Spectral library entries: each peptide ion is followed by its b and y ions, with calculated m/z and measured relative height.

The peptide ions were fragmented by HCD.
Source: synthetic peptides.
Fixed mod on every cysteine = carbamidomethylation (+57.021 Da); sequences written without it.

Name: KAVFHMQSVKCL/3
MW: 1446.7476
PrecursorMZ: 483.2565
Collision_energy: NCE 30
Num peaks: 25
132.102 167 y1
200.139 37 b2
292.133 645 y2
292.171 232 b5++
357.691 91 b6++
367.697 32 y6++
420.228 230 y3
421.721 88 b7++
433.217 103 y7++
446.276 89 b4
465.237 64 b8++
501.747 153 y8++
514.771 87 b9++
519.296 55 y4
575.281 190 y9++
578.818 79 b10++
583.335 319 b5
606.328 262 y5
624.815 373 y10++
658.834 88 b11++
660.334 999 y11++
714.376 111 b6
734.387 187 y6
865.427 125 y7
1028.535 143 b9

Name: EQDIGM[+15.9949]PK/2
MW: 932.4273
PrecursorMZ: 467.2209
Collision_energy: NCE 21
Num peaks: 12
147.113 23 y1
244.166 168 y2
258.108 75 b2
338.670 14 y6++
373.135 20 b3
391.201 40 y3
402.700 11 y7++
448.222 999 y4
486.219 7 b4
561.307 139 y5
676.333 425 y6
787.329 16 b7

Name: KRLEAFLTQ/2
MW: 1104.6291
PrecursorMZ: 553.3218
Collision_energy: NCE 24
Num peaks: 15
147.076 926 y1
248.124 999 y2
285.203 19 b2
361.208 107 y3
373.221 23 b6++
398.287 9 b3
429.763 137 b7++
480.287 459 b8++
508.277 39 y4
527.330 74 b4
579.314 21 y5
598.367 79 b5
745.436 212 b6
858.520 706 b7
959.567 490 b8

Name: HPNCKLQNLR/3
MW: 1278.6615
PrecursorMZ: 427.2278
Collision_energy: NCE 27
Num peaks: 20
175.119 68 y1
235.119 98 b2
288.203 29 y2
319.147 20 b5++
322.198 33 y5++
349.162 13 b3
375.689 49 b6++
386.245 27 y6++
402.246 136 y3
466.261 92 y7++
509.193 39 b4
523.282 183 y8++
530.305 340 y4
553.282 14 b9++
571.809 999 y9++
637.287 28 b5
643.389 254 y5
771.484 64 y6
931.514 76 y7
1045.557 26 y8

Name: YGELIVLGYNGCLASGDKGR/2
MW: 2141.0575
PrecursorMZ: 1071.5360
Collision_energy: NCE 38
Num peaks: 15
175.119 347 y1
221.092 323 b2
232.140 92 y2
350.135 991 b3
360.235 890 y3
463.219 693 b4
576.303 96 b5
619.316 135 y6
690.353 120 y7
1020.489 362 y10
1134.532 138 y11
1297.595 107 y12
1354.617 999 y13
1467.701 413 y14
1566.769 379 y15

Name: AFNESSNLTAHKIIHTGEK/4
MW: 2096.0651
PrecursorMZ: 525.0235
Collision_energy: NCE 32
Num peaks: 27
147.113 245 y1
219.113 460 b2
276.155 51 y2
286.145 35 y5++
333.177 112 y3
412.235 37 y11+++
434.225 353 y4
449.930 35 y12+++
463.277 57 y8++
516.955 91 y14+++
531.806 285 y9++
545.965 97 y15+++
567.325 215 y10++
571.283 330 y5
617.849 524 y11++
674.391 356 y12++
684.367 298 y6
731.412 330 y13++
774.928 590 y14++
797.452 253 y7
818.444 999 y15++
882.955 134 b16++
882.966 134 y16++
925.547 156 y8
1062.605 122 y9
1133.643 61 y10
1234.690 53 y11